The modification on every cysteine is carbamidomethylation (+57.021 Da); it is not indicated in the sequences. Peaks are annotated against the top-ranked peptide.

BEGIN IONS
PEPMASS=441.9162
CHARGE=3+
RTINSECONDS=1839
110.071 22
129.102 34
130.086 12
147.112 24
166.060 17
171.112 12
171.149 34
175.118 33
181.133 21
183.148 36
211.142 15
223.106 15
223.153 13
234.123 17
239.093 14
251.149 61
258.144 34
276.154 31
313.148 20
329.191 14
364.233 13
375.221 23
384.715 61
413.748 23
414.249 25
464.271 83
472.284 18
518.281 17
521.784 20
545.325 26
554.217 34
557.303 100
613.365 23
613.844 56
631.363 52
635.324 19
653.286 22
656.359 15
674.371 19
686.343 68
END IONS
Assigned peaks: y(1) 175.118; y(4) 472.284; y(7) 2+ 413.748; y(8) 2+ 464.271; y(9) 2+ 521.784; y(10) 2+ 557.303; y(11) 2+ 613.844; b(2) 211.142; a(2) 183.148; y(7) 2+ isotope 414.249
ID: PLADTPTRPVTR
Probability: 0.99
Precursor mass error: -2.9 ppm; Intensity explained: 34%; Bond coverage: 7 of 11; From protein: Dihydropyrimidinase-related protein 5 (DPYSL5, Q9BPU6); Position in protein: 510-521; Organism: Homo sapiens

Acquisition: The sample originates from Homo sapiens. Fragmented by HCD.